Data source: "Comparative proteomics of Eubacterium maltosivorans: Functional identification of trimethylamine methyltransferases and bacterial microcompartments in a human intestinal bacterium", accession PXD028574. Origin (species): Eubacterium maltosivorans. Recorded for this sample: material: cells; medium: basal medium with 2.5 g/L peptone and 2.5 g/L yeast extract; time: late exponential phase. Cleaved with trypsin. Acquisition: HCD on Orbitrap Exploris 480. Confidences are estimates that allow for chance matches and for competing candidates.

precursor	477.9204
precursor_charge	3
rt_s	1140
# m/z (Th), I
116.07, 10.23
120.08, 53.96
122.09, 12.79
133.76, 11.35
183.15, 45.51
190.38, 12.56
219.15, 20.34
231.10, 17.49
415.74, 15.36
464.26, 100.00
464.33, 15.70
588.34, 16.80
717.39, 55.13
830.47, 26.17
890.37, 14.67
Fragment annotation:
m/z 588.34: y5
m/z 717.39: y6
m/z 830.47: y7
m/z 415.74: y7++
m/z 464.26: y8++
m/z 231.10: a2
m/z 120.08: imm. F
Rank 1: EEFVPIEEGKVR (highly likely)
Error: -0.8 ppm | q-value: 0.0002 | Protein's organism: Eubacterium maltosivorans | Measured neutral mass: 1430.739 Da